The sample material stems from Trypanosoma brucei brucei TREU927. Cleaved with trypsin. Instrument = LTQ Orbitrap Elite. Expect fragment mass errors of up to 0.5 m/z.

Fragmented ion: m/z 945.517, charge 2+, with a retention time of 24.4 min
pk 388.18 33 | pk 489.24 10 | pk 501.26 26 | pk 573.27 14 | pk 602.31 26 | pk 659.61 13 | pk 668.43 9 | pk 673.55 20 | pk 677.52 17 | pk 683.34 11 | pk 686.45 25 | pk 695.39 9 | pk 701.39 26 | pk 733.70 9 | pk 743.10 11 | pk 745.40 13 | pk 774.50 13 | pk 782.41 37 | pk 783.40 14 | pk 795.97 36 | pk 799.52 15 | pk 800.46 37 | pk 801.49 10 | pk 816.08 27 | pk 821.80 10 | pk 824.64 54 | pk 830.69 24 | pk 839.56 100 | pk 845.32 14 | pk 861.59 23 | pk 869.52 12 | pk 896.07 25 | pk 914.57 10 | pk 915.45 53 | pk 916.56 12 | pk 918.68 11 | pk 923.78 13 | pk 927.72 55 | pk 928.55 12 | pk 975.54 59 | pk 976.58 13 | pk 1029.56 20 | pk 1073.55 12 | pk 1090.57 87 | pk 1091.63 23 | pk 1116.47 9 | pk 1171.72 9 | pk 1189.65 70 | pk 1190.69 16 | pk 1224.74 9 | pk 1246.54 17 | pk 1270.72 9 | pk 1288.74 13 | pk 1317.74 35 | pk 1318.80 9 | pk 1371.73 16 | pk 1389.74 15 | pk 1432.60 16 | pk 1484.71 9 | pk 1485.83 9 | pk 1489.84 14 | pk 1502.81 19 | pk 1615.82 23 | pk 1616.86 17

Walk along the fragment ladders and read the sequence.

Neutral mass 1889.019 Da (precursor m/z 945.517, 2+).

Starting from water plus a proton (19.018), the y series reads from the C-terminus:
y ion 388.18: +369.16 = a stretch of undetermined residues
y ion 501.26: +113.08 = L/I
y ion 602.31: +101.05 = T
y ion 673.55: +71.24 = A
y ion 774.50: +100.95 = T
y ion 861.59: +87.09 = S
y ion 975.54: +113.95 = N
y ion 1090.57: +115.03 = D
y ion 1189.65: +99.08 = V
y ion 1317.74: +128.09 = K/Q
y ion 1489.84: +172.10 = perhaps A + T, or D + G (order unknown)
Remaining mass between the last y ion and MH+: 400.19 = a stretch of undetermined residues

b series, read from the N-terminus, beginning at a proton (1.007):
b ion 573.27: +572.26 = a stretch of undetermined residues
b ion 701.39: +128.12 = K/Q
b ion 800.46: +99.07 = V
b ion 915.45: +114.99 = D
b ion 1029.56: +114.11 = N
b ion 1116.47: +86.91 = S
b ion 1288.74: +172.27 = perhaps A + T, or D + G (order unknown)
b ion 1389.74: +101.00 = T
b ion 1502.81: +113.07 = L/I
b ion 1615.82: +113.01 = L/I
Last b ion to MH+ minus water: 256.20 = a mass that would fit K/Q + K/Q

Result: <400.19><172.10>(K/Q)VDNSTATLL<256.20>, incomplete where a mass is shown. L is written for L/I.

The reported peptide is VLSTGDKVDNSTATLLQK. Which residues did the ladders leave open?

400.19 Da is VLST, whose residues add up to 400.232.
172.10 Da is GD, whose residues add up to 172.048.
256.20 Da is QK, whose residues add up to 256.154.
Calculated mass 1889.011 Da; observed 1889.019 Da.

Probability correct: 90%
Interpreted peaks: 388.18 y3; 501.26 y4; 573.27 b6; 602.31 y5; 659.61 y12^2; 673.55 y6; 683.34 b7-H2O; 695.39 b14^2; 701.39 b7; 745.40 y14^2; 774.50 y7; 782.41 b8-H2O; 795.97 y15^2; 800.46 b8; 801.49 b8 iso1; 839.56 y16^2; 861.59 y8; 896.07 y17^2; 915.45 b9; 916.56 b9 iso1; 975.54 y9; 976.58 y9 iso1; 1029.56 b10; 1073.55 y10-NH3; 1090.57 y10; 1091.63 y10 iso1; 1116.47 b11; 1189.65 y11; 1190.69 y11 iso1; 1270.72 b13-H2O; 1288.74 b13; 1317.74 y12; 1318.80 y12 iso1; 1371.73 b14-H2O; 1389.74 b14; 1484.71 b15-H2O; 1485.83 b15-H2O iso1; 1489.84 y14; 1502.81 b15; 1615.82 b16; 1616.86 b16 iso1